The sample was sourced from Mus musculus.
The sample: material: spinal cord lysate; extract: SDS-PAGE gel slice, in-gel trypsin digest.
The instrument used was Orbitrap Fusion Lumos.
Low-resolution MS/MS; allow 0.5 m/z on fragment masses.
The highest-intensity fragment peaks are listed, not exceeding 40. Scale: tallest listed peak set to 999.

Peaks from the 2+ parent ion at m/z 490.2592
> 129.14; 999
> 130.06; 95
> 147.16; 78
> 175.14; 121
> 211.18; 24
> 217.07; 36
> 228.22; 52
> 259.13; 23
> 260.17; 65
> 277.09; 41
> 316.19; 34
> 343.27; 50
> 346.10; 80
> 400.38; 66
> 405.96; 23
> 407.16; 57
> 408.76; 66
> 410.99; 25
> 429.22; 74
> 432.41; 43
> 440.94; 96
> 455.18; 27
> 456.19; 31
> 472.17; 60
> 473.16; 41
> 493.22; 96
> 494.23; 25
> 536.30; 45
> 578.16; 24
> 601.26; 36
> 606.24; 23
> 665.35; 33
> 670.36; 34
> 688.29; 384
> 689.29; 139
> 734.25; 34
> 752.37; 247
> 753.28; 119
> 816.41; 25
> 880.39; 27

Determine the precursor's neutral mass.
The m/z less the proton mass (1.00728), all multiplied by 2, is 978.504 Da.

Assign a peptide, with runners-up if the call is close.
1. VKSEEM(+15.99)IK	0.99

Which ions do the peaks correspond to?
y_1-H2O (129.14), y_1 (147.16), b_2-NH3 (211.18), b_2 (228.22), y_2 (260.17), y_3 (407.16), y_7 2+ (440.94), y_4 (536.30), y_5 (665.35), y_6 (752.37), y_6 13C (753.28), b_7-NH3 (816.41), y_7 (880.39)

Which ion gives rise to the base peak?
m/z 129.14 is labelled y_1-H2O, which refers to the last residue (K), charge 1+ after loss of water.

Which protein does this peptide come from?
Neurofilament heavy polypeptide (Nefh, P19246), residues 436 to 443.

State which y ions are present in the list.
y1, y2, y3, y4, y5, y6 and y7.